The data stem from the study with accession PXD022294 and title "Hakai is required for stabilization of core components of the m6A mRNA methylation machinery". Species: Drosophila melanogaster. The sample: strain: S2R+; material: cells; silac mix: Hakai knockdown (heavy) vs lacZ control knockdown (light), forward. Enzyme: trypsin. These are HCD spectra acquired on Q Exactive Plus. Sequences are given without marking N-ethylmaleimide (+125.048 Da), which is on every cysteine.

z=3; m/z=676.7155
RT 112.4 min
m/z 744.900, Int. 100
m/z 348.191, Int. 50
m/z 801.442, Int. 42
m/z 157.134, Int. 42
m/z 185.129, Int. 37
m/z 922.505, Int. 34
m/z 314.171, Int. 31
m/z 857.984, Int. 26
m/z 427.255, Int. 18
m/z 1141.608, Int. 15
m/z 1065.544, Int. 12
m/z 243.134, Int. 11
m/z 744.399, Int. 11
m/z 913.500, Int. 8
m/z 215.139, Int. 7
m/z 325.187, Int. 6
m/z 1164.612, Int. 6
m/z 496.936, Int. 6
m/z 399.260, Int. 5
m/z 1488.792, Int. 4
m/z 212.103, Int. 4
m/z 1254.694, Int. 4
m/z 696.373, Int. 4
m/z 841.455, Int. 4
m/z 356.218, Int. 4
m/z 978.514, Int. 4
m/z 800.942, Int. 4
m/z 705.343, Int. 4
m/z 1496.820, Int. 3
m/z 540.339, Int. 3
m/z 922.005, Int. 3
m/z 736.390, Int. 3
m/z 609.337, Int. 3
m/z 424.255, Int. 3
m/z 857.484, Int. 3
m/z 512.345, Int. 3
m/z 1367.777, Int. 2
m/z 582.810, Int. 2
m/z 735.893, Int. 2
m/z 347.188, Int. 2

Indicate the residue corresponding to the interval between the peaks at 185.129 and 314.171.
Subtraction gives 129.042, which matches the residue mass of glutamate (E) (129.043).

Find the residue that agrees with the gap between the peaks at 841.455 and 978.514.
The gap comes to 137.059. The residue that fits is histidine (H), residue mass 137.059.

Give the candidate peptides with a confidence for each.
* ALEILPNLVSHK[Label:13C(6)15N(2)]IEDYR[Label:13C(6)15N(4)], 99%

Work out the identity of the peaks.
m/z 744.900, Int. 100 y(12)++
m/z 348.191, Int. 50 y(2)
m/z 801.442, Int. 42 y(13)++
m/z 157.134, Int. 42 a(2)
m/z 185.129, Int. 37 b(2)
m/z 922.505, Int. 34 b(16)++
m/z 314.171, Int. 31 b(3)
m/z 857.984, Int. 26 y(14)++
m/z 427.255, Int. 18 b(4)
m/z 1141.608, Int. 15 unassigned
m/z 1065.544, Int. 12 y(8)
m/z 243.134, Int. 11 int LE
m/z 744.399, Int. 11 unassigned
m/z 913.500, Int. 8 b(16)-H2O++
m/z 215.139, Int. 7 int LE-CO
m/z 325.187, Int. 6 int LPN
m/z 1164.612, Int. 6 y(9)
m/z 496.936, Int. 6 unassigned
m/z 399.260, Int. 5 a(4)
m/z 1488.792, Int. 4 y(12)
m/z 212.103, Int. 4 int PN
m/z 1254.694, Int. 4 unassigned
m/z 696.373, Int. 4 y(11)++
m/z 841.455, Int. 4 y(6)
m/z 356.218, Int. 4 int LEI
m/z 978.514, Int. 4 y(7)
m/z 800.942, Int. 4 unassigned
m/z 705.343, Int. 4 y(5)
m/z 1496.820, Int. 3 unassigned
m/z 540.339, Int. 3 b(5)
m/z 922.005, Int. 3 unassigned
m/z 736.390, Int. 3 y(12)-NH3++
m/z 609.337, Int. 3 unassigned
m/z 424.255, Int. 3 int PNLV
m/z 857.484, Int. 3 unassigned
m/z 512.345, Int. 3 a(5)
m/z 1367.777, Int. 2 unassigned
m/z 582.810, Int. 2 y(9)++
m/z 735.893, Int. 2 y(12)-H2O++
m/z 347.188, Int. 2 unassigned

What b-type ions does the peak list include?
b2, b3, b4, b5 and b16.